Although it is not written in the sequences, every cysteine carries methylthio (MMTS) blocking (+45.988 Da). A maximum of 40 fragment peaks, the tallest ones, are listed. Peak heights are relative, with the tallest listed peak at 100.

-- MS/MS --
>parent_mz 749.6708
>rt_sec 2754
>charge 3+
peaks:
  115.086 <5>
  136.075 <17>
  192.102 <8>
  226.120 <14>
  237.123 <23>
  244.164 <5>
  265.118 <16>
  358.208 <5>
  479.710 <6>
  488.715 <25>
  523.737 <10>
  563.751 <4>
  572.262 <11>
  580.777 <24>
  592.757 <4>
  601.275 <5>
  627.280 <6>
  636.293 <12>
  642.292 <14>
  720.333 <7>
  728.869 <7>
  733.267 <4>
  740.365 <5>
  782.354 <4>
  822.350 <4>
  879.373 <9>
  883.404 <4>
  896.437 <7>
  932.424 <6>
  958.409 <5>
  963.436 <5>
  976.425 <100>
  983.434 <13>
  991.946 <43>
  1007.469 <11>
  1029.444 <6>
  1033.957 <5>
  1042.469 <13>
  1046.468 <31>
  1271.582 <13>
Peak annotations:
| m/z | ion |
|---|---|
| 244.16 | y2+ |
| 358.21 | y3+ |
| 237.12 | y4++ |
| 822.35 | y7+ |
| 879.37 | y8+ |
| 976.43 | y9+ |
| 488.72 | y9++ |
| 601.28 | y11++ |
| 963.44 | y18++ |
| 991.95 | y19++ |
| 1042.47 | y20++ |
| 265.12 | b2+ |
| 932.42 | b9+ |
| 1046.47 | b10+ |
| 523.74 | b10++ |
| 572.26 | b11++ |
| 1271.58 | b12+ |
| 636.29 | b12++ |
| 958.41 | y9-H2O+ |
| 479.71 | y9-H2O++ |
| 592.76 | y11-NH3++ |
| 983.43 | y19-NH3++ |
| 1033.96 | y20-NH3++ |
| 1029.44 | b10-NH3+ |
| 563.75 | b11-NH3++ |
| 226.12 | internal-PQ |
| 136.08 | imm(Y) |
Ranking:
- YTGGNARPDNPQPGTCVDNPK, probability 99%
Chemical formula: C92H143N29O33S2; Error: +2.7 ppm; Matched intensity: 80%; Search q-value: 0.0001; Measured neutral mass: 2245.991 Da; Termini: one end was not made by the enzyme

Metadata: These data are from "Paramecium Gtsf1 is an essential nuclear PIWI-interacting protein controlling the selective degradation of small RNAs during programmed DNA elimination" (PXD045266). The sample was obtained from Paramecium triaurelia. Conditions of this sample: strain: 51; material: whole cells; time: about 1.5 h before onset of autogamy; extract: anti-FLAG immunoprecipitation. Digest: trypsin. Instrument for these spectra: LTQ Orbitrap Elite.